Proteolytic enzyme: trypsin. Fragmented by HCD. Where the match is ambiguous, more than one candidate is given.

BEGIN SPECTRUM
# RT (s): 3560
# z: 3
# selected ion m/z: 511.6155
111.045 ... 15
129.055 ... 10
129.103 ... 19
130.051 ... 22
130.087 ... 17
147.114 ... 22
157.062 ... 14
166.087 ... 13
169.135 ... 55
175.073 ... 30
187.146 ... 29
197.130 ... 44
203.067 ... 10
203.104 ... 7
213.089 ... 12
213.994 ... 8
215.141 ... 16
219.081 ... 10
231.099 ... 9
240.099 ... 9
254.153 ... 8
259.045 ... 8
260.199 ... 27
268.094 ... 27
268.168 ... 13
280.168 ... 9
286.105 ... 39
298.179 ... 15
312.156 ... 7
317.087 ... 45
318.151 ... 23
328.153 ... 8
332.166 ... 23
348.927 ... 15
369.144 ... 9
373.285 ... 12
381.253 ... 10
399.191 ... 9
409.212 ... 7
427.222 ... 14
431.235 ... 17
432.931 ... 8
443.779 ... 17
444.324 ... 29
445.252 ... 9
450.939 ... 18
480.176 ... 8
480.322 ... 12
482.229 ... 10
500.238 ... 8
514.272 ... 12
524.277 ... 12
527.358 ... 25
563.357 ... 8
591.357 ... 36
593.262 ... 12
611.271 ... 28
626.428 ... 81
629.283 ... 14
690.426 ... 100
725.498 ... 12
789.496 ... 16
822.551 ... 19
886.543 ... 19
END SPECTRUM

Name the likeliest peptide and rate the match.
DSTLTEPVVM(ox)ALLK
Reliability: 99%

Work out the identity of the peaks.
y6 at 690.426; y6-CH4SO at 626.428; b3-H2O at 286.105; y5 at 591.357; a2 at 175.073; y3++ at 187.146; y4 at 444.324; y2 at 260.199; y5-CH4SO at 527.358; VM(ox)A internal at 318.151; M(ox)AL internal at 332.166; y1 at 147.114; y8 at 886.543; y8-CH4SO at 822.551; y1-H2O at 129.103; y8++ at 443.779; y1-NH3 at 130.087; VM(ox)AL internal at 431.235; y7 at 789.496; TEPV internal at 427.222; b6-H2O at 629.283; y7-CH4SO at 725.498; PVVM(ox)A internal at 514.272; y3 at 373.285; b2 at 203.067; b4-H2O at 399.191; M(ox)ALL internal at 445.252; TEP internal at 328.153; b5-H2O at 500.238

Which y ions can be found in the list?
y1, y2, y3, y4, y5, y6, y7 and y8.

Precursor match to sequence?
The expected m/z is 511.6129, making the error +5.2 ppm.

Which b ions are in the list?
b2.

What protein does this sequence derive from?
Serine/threonine-protein phosphatase 2A 56 kDa regulatory subunit gamma isoform (PPP2R5C, Q13362), residues 278 to 291.